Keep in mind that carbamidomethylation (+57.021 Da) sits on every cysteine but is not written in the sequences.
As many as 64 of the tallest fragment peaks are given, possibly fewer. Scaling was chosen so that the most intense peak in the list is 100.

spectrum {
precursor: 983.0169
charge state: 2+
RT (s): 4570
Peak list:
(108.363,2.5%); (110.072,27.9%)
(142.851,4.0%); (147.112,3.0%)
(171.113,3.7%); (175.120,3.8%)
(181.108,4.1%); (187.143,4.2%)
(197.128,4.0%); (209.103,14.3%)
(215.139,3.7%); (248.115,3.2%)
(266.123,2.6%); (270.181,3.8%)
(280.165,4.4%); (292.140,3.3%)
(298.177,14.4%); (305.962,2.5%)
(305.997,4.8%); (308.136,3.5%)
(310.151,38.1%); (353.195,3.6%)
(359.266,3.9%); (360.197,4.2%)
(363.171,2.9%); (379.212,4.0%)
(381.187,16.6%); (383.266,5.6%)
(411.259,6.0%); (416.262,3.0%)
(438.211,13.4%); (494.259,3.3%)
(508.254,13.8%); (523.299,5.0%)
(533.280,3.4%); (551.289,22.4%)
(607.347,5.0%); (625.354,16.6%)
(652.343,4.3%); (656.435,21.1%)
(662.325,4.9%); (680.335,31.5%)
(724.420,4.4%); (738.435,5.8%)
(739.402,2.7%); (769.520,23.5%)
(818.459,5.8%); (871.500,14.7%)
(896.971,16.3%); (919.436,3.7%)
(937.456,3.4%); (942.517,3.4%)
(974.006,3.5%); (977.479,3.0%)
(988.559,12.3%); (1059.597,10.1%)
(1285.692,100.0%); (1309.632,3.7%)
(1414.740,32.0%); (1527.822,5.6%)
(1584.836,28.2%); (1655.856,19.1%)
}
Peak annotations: 110.072 immonium H, 171.113 int. GL, 175.120 y1, 181.108 int. AH-CO, 209.103 int. AH, 266.123 int. HAG, 292.140 b3-H2O, 310.151 b3, 353.195 a4, 363.171 b4-H2O, 379.212 int. HAGL, 381.187 b4, 416.262 y4, 438.211 b5, 523.299 a6, 533.280 b6-H2O, 551.289 b6, 652.343 a7, 662.325 b7-H2O, 680.335 b7, 818.459 y8, 896.971 y18^2, 974.006 p-H2O^2, 977.479 b10, 988.559 y10, 1059.597 y11, 1285.692 y13, 1414.740 y14, 1527.822 y15, 1584.836 y16, 1655.856 y17
Candidates, best first:
  TAHAGLEPEAGISAIMVAAR (prob. 99%)
Formula: C84H141N25O27S
Matched intensity: 69%
Backbone bonds with an ion: 11 of 19
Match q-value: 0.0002
From protein: Peptidase T, M20B family (CD630_35210, Q181C0)
Residues: 191-210
Order taken from the database: T1-A2, P8-E9, G11-I12, S13-M16, V17-A19

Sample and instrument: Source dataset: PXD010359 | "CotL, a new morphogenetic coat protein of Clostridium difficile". The sample analysed here came from Clostridioides difficile 630. Experimental condition: strain: 630; material: spores; extract: total spore proteins, urea 8 M. The protein sample was treated with trypsin for digestion. For these measurements the instrument was Q Exactive HF and fragmentation was done by HCD.